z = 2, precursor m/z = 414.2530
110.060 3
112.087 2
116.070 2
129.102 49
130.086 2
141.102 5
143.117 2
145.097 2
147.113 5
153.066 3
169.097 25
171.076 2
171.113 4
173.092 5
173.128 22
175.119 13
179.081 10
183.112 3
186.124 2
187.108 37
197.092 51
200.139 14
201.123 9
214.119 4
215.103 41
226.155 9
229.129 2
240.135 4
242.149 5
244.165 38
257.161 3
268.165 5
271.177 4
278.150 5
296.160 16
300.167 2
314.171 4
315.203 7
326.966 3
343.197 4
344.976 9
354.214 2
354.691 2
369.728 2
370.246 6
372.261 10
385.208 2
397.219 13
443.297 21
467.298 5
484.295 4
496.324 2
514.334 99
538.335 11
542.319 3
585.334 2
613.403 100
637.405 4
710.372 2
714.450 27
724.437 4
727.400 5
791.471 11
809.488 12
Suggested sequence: [Acetyl]-TAVAAKPK
How sure: 0.85
Molecular formula: C37H66N10O11; Precursor error: +0.2 ppm; Bond coverage: 6 of 7; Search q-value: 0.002; Neutral mass: 826.491 Da
Fragment annotation:
y_6: 613.40
y_5: 514.33
b_2-H2O: 197.09
y_1-H2O: 129.10
b_2: 215.10
y_2: 244.17
a_2: 187.11
y_4: 443.30
b_3-H2O: 296.16
int(AK): 200.14
y_3: 372.26
y_2-H2O: 226.16
int(VAAK): 370.25
int(AVA): 242.15
y_1: 147.11
int(AV): 171.11
int(AAK): 271.18
b_3: 314.17
b_4: 385.21
y_1-NH3: 130.09
int(AV-CO): 143.12
a_1: 116.07

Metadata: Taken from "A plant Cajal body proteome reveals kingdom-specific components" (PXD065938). Sample organism: Nicotiana benthamiana. Recorded for this sample: material: leaf nuclear fractions and isolated Cajal bodies; extract: fluorescence-activated sorted nuclei and particles, crosslink reversed; method: label-free, Orbitrap Exploris 480, top20 HCD; pooled peak list. Digestion enzyme: trypsin. Where isotope peaks gave a fragment's charge, it was converted to its singly charged m/z.